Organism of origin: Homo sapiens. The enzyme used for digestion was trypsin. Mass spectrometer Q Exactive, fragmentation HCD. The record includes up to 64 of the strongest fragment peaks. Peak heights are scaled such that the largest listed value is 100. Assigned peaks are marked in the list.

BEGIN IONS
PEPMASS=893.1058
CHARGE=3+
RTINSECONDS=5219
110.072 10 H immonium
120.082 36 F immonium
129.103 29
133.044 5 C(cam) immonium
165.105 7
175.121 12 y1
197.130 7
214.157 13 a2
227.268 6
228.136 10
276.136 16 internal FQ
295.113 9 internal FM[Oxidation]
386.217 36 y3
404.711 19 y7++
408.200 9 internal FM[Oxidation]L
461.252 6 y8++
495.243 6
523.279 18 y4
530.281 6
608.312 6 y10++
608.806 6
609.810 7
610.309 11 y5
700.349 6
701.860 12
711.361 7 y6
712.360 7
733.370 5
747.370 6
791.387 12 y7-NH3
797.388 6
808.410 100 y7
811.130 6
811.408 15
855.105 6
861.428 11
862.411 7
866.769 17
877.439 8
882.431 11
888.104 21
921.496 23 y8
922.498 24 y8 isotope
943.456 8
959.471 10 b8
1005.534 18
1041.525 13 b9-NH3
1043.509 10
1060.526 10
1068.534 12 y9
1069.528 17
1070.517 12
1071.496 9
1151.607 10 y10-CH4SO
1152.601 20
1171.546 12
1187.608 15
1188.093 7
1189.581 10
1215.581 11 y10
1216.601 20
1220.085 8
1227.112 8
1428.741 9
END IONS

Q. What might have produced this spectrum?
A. QLKDNTC[Carbamidomethyl]VVEFQFM[Oxidation]LPTSHPNR, probability 99%

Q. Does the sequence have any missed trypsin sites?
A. Missed after K3; count 1.